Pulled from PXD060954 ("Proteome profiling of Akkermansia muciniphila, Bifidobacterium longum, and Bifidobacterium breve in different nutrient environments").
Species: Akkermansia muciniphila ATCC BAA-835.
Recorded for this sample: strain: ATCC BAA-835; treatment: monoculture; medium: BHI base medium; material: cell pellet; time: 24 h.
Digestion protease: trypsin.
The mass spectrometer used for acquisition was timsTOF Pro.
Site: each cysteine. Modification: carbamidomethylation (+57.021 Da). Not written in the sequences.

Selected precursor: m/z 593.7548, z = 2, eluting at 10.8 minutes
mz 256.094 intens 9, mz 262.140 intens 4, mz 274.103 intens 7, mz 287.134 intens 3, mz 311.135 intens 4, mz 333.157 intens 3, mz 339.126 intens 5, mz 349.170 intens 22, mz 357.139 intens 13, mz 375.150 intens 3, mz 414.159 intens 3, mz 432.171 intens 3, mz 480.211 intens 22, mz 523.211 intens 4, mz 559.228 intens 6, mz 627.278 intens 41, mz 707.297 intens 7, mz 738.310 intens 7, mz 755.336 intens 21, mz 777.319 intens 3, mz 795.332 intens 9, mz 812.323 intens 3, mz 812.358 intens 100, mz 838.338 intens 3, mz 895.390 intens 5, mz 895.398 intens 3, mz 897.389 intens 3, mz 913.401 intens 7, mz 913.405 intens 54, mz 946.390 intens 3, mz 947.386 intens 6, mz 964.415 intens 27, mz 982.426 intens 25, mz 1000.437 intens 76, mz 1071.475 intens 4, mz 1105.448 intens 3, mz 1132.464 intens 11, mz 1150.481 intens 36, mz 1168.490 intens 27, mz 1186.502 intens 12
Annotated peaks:
- y(2)+ +DK, 262.14
- y(3)+ +S, 349.17
- y(4)+ +M, 480.21
- y(5)+ +F, 627.28
- y(6)+ +Q, 755.34
- y(7)+ +G, 812.36
- y(8)+ +T, 913.41
- y(9)+ +S, 1000.44
- y(10)+ +A, 1071.48
- b(3)+ +DAS, 274.10
- b(4)+ +T, 375.15
- b(5)+ +G, 432.17
- b(7)+ +QF, 707.30
- b(8)+ +M, 838.34
- y(6)-NH3+, 738.31
- y(7)-NH3+, 795.33
- y(8)-H2O+, 895.40
- y(9)-H2O+, 982.43
- b(3)-H2O+, 256.09
- b(4)-H2O+, 357.14
- b(5)-H2O+, 414.16
- precursor+, 1186.50
- internal-TGQ, 287.13
- internal-GQF, 333.16
Leading candidate: DASTGQFMSDK (99%)
Mods: none
Chemical formula: C48H75N13O20S
Bonds covered: 9 of 10
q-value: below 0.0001